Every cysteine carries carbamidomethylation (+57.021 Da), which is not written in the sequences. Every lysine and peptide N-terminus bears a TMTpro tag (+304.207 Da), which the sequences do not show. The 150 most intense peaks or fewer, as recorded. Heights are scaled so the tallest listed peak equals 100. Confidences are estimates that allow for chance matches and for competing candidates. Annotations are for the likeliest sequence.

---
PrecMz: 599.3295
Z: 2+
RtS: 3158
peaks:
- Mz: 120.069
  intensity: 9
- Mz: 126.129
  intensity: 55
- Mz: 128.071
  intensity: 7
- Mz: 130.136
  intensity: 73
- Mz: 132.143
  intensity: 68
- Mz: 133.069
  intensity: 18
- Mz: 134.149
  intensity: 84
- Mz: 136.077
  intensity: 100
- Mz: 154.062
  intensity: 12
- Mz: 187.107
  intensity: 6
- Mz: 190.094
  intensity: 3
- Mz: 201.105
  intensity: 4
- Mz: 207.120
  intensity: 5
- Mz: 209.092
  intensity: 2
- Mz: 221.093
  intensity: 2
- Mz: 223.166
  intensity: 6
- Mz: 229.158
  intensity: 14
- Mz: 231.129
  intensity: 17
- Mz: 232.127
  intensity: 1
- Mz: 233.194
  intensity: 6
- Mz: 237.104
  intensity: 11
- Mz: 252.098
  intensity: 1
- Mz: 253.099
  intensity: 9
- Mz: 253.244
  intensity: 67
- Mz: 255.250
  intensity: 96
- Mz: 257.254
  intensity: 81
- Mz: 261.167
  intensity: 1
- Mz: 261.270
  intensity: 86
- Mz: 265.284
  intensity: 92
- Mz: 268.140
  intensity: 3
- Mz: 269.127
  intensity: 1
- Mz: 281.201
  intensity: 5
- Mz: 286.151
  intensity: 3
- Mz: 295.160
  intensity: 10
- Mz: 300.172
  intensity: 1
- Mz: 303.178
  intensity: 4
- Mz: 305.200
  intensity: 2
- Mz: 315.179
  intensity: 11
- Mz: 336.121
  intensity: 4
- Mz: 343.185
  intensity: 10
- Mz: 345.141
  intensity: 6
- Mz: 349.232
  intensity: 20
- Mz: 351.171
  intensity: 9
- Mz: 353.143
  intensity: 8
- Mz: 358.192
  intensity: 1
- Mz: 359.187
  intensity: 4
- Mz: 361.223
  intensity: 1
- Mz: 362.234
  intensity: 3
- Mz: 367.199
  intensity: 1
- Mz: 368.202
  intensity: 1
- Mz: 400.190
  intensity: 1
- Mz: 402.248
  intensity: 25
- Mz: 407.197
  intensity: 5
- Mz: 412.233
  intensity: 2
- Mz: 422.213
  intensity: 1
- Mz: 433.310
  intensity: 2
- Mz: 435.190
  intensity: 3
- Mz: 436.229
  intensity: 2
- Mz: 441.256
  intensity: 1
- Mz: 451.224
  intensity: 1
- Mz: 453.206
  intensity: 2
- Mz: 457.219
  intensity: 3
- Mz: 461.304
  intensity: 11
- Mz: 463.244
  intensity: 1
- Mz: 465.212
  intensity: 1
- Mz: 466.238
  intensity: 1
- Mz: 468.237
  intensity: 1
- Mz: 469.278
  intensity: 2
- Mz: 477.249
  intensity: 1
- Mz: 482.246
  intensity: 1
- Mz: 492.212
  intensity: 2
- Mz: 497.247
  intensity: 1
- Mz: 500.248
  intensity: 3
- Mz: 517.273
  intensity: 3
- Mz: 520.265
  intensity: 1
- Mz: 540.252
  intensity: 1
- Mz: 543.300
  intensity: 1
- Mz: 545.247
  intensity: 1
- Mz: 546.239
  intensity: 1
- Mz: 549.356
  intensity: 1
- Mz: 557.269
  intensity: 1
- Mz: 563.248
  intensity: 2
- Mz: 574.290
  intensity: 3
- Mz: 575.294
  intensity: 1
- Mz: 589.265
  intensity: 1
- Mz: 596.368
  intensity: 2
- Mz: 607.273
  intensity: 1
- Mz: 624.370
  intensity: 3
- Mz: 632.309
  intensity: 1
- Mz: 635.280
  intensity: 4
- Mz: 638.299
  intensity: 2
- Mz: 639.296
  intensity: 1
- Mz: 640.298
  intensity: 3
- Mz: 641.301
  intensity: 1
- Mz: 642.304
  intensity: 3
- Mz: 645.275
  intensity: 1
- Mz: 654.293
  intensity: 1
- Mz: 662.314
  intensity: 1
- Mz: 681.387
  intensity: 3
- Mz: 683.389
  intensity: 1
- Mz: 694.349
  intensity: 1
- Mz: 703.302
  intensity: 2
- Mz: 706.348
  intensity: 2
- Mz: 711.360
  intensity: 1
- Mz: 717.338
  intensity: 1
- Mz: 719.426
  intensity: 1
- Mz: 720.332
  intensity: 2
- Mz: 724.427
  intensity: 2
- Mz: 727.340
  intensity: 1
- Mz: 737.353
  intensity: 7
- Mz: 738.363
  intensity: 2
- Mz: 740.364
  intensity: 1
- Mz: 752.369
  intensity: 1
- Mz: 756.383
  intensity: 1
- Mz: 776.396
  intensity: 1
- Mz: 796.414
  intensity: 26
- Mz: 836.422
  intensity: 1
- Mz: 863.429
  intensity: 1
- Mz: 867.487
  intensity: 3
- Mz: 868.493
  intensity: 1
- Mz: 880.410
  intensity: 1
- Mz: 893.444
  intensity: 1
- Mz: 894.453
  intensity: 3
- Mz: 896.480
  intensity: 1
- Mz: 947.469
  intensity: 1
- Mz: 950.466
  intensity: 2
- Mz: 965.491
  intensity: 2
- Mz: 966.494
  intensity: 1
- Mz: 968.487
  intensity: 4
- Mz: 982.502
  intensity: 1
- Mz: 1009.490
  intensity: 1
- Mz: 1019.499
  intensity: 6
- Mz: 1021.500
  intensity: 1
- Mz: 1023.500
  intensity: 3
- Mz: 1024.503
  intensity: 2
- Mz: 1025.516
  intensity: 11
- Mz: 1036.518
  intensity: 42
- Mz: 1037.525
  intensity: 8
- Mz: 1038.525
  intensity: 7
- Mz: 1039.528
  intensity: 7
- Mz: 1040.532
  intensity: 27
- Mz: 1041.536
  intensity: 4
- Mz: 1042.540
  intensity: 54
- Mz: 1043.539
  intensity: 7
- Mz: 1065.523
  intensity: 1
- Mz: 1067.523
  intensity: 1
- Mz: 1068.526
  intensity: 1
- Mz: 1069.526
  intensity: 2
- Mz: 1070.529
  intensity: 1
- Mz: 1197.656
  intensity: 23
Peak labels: y2 at 303.178, y3 at 402.248, y4 at 517.273, y5 at 574.290, y6 at 737.353, y7 at 836.422, b1 at 362.234, b2 at 461.304, b3 at 624.370, b4 at 681.387, b5 at 796.414, y2-NH3 at 286.151, y4-NH3 at 500.248, y5-NH3 at 557.269, y6-NH3 at 720.332, a2 at 433.310, a3 at 596.368, precursor at 1197.656, immonium Y at 136.077, tag reporter at 126.129, tag reporter at 130.136, tag reporter at 132.143, tag reporter at 134.149, y5 isotope at 575.294, y6 isotope at 738.363
First choice: GVYGDVQR (confidence 80%)
Precursor neutral mass: 1196.644 Da

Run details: The sample under study is from Cricetulus griseus. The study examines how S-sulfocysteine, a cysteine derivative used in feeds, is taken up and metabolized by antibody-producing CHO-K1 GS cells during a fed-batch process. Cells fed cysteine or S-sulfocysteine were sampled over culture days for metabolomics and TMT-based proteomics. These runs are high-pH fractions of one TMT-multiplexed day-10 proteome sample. Sample details: run type: fraction series; strain: CHO-K1 GS; material: cells; extract: tryptic peptides, high pH reversed-phase fraction; fraction: fraction 2. Enzyme: trypsin. Mass spectrometer: timsTOF Pro.